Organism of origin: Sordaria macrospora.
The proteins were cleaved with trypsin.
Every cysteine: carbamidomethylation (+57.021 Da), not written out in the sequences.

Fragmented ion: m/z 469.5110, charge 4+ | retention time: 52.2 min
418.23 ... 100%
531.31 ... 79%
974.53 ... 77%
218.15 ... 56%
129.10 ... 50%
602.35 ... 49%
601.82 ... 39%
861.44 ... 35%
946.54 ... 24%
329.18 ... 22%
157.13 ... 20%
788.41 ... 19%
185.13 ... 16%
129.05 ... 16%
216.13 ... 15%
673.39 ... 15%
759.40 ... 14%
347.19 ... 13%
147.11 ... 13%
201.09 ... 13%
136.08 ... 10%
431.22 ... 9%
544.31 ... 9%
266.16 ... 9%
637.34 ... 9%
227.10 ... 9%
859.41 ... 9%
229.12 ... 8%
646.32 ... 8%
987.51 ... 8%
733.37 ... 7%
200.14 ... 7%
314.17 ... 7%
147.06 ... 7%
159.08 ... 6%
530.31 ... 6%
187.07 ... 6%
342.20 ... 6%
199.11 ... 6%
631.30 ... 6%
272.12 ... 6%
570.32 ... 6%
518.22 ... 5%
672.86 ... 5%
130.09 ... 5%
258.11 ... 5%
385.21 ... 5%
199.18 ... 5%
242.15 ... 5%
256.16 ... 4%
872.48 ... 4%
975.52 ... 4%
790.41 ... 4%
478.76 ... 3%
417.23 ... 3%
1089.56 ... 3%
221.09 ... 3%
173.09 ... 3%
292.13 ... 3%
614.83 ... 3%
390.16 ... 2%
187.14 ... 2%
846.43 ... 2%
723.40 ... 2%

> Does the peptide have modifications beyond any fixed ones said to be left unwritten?
No, none.

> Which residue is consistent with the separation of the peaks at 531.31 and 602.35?
It works out to 71.04, which fits alanine (A) (residue mass 71.04).

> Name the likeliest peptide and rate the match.
  SKKPEYGALLDAAIAEAK - 0.99

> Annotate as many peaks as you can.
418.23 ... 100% y4
531.31 ... 79% y5
974.53 ... 77% b9
218.15 ... 56% y2
129.10 ... 50% y1-H2O
602.35 ... 49% y6
601.82 ... 39% b11²⁺
861.44 ... 35% b8
946.54 ... 24% a9
329.18 ... 22% y3-H2O
157.13 ... 20% internal AL-CO
788.41 ... 19% y8
185.13 ... 16% internal AL
129.05 ... 16% unassigned
216.13 ... 15% b2
673.39 ... 15% y7
759.40 ... 14% unassigned
347.19 ... 13% y3
147.11 ... 13% y1
201.09 ... 13% internal AE
136.08 ... 10% Y immonium
431.22 ... 9% b8²⁺
544.31 ... 9% b10²⁺
266.16 ... 9% y5²⁺
637.34 ... 9% b12²⁺
227.10 ... 9% internal PE
859.41 ... 9% unassigned
229.12 ... 8% internal LD
646.32 ... 8% unassigned
987.51 ... 8% unassigned
733.37 ... 7% unassigned
200.14 ... 7% y2-H2O
314.17 ... 7% internal IAE
147.06 ... 7% unassigned
159.08 ... 6% internal DA-CO
530.31 ... 6% unassigned
187.07 ... 6% internal DA
342.20 ... 6% internal LLD
199.11 ... 6% b2-NH3
631.30 ... 6% unassigned
272.12 ... 6% internal AEA
570.32 ... 6% b5
518.22 ... 5% internal PEYGA
672.86 ... 5% b13²⁺
130.09 ... 5% y1-NH3
258.11 ... 5% internal DAA
385.21 ... 5% internal AIAE
199.18 ... 5% unassigned
242.15 ... 5% internal GAL
256.16 ... 4% internal AAI
872.48 ... 4% unassigned
975.52 ... 4% unassigned
790.41 ... 4% b7
478.76 ... 3% b9-H2O²⁺
417.23 ... 3% unassigned
1089.56 ... 3% unassigned
221.09 ... 3% internal YG
173.09 ... 3% internal AE-CO
292.13 ... 3% internal YGA
614.83 ... 3% unassigned
390.16 ... 2% internal PEY
187.14 ... 2% unassigned
846.43 ... 2% unassigned
723.40 ... 2% unassigned

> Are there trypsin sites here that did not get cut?
Cleavage was missed after K2, for a total of 1.

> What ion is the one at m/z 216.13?
At m/z 216.13 the ion is b2, which denotes the first 2 residues (SK), charge 1+.